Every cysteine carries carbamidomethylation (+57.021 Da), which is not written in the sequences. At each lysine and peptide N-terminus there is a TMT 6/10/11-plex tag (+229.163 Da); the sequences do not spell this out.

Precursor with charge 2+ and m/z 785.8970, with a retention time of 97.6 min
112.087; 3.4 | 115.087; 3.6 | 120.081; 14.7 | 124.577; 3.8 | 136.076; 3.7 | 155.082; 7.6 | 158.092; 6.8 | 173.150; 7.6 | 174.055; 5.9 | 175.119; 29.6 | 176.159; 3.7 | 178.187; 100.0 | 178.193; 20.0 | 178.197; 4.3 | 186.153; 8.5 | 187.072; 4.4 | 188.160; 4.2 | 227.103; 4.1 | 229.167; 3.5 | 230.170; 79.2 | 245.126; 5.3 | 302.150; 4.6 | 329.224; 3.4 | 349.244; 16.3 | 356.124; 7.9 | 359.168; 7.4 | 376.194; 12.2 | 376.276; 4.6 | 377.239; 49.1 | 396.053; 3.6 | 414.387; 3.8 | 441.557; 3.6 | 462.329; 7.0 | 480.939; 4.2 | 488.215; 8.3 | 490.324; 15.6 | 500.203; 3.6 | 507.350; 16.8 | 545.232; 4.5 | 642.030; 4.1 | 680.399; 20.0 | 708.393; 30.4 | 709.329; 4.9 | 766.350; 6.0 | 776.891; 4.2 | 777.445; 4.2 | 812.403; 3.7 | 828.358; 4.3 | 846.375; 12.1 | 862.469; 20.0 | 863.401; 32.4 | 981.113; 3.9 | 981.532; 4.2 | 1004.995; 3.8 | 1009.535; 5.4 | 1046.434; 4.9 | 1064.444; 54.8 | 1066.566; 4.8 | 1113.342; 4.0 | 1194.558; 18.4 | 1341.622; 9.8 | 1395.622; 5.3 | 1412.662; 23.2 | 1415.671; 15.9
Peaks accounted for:
| m/z | ion |
|---|---|
| 175.119 | y_1 +R |
| 376.194 | y_3 +NS |
| 709.329 | y_6 +FGE |
| 766.350 | y_7 +G |
| 863.401 | y_8 +P |
| 1194.558 | y_10 +LW[+31.9898] |
| 377.239 | b_1 +F |
| 490.324 | b_2 +L |
| 708.393 | b_3 +W[+31.9898] |
| 862.469 | b_5 +PG |
| 1009.535 | b_6 +F |
| 1066.566 | b_7 +G |
| 158.092 | y_1-NH3 |
| 245.126 | y_2-NH3 |
| 359.168 | y_3-NH3 |
| 488.215 | y_4-NH3 |
| 545.232 | y_5-NH3 |
| 846.375 | y_8-NH3 |
| 1064.444 | y_9-NH3 |
| 349.244 | a_1 |
| 462.329 | a_2 |
| 680.399 | a_3 |
| 776.891 | p-H2O++ |
| 155.082 | int. PG |
| 187.072 | int. GE |
| 302.150 | int. PGF |
| 112.087 | Imm-R-NH3 |
| 120.081 | Imm-F |
| 230.170 | cleaved tag |
Suggested sequence: FLW[+31.9898]PGFGENSR
How sure: 90%
Modifications: dioxidation on W3
Elemental formula: C70[13C]4H104N17[15N]O20
Monoisotopic mass: 1569.7779 Da
Error: +1.0 ppm
Cleavages seen: 9 of 10
Protein match: Phosphoenolpyruvate carboxykinase, cytosolic [GTP] (PCK1, P35558)
Taxon: Homo sapiens
Precursor neutral mass: 1569.779 Da
Order not shown by the fragments: N9-S10

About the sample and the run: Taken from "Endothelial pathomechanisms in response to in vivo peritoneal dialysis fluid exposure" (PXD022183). organism=Homo sapiens. Cleaved with trypsin. Instrument used: Q Exactive. Fragmentation used: HCD.